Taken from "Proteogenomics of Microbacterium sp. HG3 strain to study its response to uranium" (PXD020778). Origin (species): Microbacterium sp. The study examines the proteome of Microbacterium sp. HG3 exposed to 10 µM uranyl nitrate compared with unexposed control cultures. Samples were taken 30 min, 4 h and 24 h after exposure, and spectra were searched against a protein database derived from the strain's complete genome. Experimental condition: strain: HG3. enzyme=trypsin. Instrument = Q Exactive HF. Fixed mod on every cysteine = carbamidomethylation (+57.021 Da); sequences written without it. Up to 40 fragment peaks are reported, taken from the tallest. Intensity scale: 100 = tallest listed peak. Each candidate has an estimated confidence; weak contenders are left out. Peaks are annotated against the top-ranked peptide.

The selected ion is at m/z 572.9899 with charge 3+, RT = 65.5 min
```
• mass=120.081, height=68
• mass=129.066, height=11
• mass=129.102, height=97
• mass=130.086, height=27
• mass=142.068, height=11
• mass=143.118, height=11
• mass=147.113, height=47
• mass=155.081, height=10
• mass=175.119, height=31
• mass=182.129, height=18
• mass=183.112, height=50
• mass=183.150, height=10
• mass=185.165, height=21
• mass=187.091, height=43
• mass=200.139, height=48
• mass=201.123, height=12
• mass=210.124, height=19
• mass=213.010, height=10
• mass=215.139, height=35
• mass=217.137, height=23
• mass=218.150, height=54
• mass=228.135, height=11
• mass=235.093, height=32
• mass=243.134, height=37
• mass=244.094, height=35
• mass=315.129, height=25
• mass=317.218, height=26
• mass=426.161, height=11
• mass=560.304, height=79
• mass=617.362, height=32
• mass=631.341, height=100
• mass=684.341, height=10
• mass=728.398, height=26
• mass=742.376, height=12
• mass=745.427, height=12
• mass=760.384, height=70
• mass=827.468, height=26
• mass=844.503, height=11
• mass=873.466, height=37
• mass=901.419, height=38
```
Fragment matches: y7 (631.34), y1-H2O (129.10), y6 (560.30), y8 (760.38), imm(F) (120.08), y2 (218.15), a2 (200.14), y1 (147.11), int. EL (243.13), y9 (873.47), int. EL-CO (215.14), int. GAD (244.09), y1-NH3 (130.09), b7-NH3 (827.47), y3 (317.22), b6-NH3 (728.40), int. AGAD (315.13), b2-H2O (210.12), y2-NH3 (201.12), y8-H2O (742.38), b6 (745.43), b2 (228.14), int. AG (129.07)
Suggested sequence: QVFKELVLEAGADVAK (0.99)
Modifications: none
Chemical formula: C78H129N19O24
Theoretical neutral mass: 1715.9458 Da
Precursor mass error: +1.2 ppm
Explained intensity: 71%
Bonds covered: 9 of 15
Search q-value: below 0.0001